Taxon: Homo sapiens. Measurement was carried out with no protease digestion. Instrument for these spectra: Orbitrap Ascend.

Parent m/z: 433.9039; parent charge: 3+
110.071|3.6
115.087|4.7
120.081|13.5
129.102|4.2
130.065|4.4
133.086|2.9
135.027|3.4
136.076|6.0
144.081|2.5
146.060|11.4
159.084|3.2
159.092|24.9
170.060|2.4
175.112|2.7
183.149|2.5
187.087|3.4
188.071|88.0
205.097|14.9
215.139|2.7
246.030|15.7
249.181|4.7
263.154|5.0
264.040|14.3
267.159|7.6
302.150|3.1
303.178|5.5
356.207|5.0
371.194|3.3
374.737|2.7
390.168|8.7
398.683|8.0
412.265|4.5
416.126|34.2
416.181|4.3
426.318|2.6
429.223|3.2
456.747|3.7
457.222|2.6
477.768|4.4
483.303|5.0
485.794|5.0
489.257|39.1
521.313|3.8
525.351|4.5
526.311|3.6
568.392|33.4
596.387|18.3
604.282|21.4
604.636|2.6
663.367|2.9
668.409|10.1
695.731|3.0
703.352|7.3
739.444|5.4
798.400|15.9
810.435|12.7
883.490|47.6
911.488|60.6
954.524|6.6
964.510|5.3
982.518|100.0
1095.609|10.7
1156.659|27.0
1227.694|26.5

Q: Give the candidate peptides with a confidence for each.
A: ATFHQRGIALW
Certainty: confident, 99%
Also possible: none in contention

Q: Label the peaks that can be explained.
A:
  110.071 H immonium
  120.081 F immonium
  159.092 W immonium
  187.087 y1-H2O
  205.097 y1
  302.150 b3-H2O
  371.194 b6^2
  429.223 a4
  457.222 b4
  798.400 b7
  883.490 a8
  911.488 b8
  954.524 a9
  964.510 b9-H2O
  982.518 b9
  1095.609 b10

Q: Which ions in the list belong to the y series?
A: y1.

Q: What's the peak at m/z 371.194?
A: The signal at m/z 371.194 is annotated b6^2: the first 6 residues (ATFHQR), charge 2+.

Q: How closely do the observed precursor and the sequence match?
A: The error is +1.1 ppm relative to the theoretical m/z of 433.9034.

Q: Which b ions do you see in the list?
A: b4, b6, b7, b8, b9 and b10.